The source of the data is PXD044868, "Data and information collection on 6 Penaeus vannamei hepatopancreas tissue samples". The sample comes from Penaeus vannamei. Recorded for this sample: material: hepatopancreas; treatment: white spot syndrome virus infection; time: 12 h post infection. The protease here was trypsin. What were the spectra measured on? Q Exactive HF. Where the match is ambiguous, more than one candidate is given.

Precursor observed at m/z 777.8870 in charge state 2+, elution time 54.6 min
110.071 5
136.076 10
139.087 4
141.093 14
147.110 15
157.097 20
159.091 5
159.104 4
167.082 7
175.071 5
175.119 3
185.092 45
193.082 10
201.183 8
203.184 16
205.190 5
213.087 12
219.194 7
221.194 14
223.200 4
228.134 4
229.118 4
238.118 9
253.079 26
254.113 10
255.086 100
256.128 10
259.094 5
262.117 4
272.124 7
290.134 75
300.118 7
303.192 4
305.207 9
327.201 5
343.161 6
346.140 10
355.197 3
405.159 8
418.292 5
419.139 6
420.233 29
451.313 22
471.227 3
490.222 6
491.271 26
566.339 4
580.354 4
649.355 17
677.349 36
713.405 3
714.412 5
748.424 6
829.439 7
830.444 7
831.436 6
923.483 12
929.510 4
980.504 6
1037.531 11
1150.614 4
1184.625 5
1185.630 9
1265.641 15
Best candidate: [iTRAQ8plex]-DAWVFGGLDPSS
Chance of being right: 0.99
Lower-ranked matches: none close
Molecular formula: C64[13C]7H103N16[15N]O22
Theoretical neutral mass: 1553.7669 Da
Precursor error: -4.8 ppm
Bond coverage: 9 of 11
Source protein: glutamate carboxypeptidase II (C7M84_003149, A0A423TNU3)
Location: 383-394
Neutral mass: 1553.759 Da
Cleavage: one end was not made by the enzyme
Order not shown by the fragments: V4-F5
What each peak is: y2 193.082, y3 290.134, y4 405.159, b1 420.233, b2 491.271, b3 677.349, b5 923.483, b6 980.504, b7 1037.531, b8 1150.614, b9 1265.641, y2-H2O 175.071, y3-H2O 272.124, a3 649.355, internal GGL 228.134, internal FGG 262.117, internal DPS 300.118, internal GGLD 343.161, Imm-W 159.091